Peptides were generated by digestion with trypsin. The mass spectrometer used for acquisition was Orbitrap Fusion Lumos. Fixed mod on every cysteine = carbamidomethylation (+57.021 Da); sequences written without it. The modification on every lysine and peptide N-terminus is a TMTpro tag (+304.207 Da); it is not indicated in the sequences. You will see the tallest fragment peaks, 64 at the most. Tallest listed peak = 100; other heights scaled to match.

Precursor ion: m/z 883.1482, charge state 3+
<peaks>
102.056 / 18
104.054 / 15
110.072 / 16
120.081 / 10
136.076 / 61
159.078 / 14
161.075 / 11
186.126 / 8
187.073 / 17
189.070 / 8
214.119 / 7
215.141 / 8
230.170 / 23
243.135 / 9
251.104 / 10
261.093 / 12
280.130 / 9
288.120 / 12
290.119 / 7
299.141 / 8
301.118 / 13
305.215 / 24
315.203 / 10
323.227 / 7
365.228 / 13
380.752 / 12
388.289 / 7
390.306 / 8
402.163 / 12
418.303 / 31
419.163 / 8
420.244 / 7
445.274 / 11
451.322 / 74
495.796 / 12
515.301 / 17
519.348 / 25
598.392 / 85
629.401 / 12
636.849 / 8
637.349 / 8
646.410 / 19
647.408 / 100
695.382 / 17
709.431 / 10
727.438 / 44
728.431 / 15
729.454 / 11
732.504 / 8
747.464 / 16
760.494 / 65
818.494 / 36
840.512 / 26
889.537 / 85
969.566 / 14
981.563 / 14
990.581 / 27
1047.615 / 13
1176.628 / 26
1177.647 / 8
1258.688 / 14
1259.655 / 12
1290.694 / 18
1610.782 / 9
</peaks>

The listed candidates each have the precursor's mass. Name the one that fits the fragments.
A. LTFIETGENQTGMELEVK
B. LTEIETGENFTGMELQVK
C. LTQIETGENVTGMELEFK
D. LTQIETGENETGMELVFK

Candidate C: LTQIETGENVTGMELEFK. Matching the b and y ions to the spectrum gives 3 for A, 4 for B, 14 for C and 11 for D.

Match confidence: firm, 99%
What each peak is: 102.056 imm(E) | 104.054 imm(M) | 120.081 imm(F) | 159.078 int(TG) | 161.075 int(GM-CO) | 186.126 int(NV-CO) | 187.073 int(GE) | 189.070 int(GM) | 214.119 int(NV) | 215.141 int(IE-CO) | 243.135 int(IE) | 261.093 int(ME) | 288.120 int(ETG) | 290.119 int(TGM) | 301.118 int(GEN) | 305.215 cleaved tag | 390.306 a(1) | 402.163 int(TGEN) | 418.303 b(1) | 419.163 int(TGME) | 451.322 y(1) | 519.348 b(2) | 598.392 y(2) | 629.401 b(3)-H2O | 647.408 b(3) | 709.431 y(3)-H2O | 727.438 y(3) | 732.504 a(4) | 760.494 b(4) | 840.512 y(4) | 889.537 b(5) | 969.566 y(5) | 990.581 b(6) | 1047.615 b(7) | 1258.688 y(8) | 1290.694 b(9)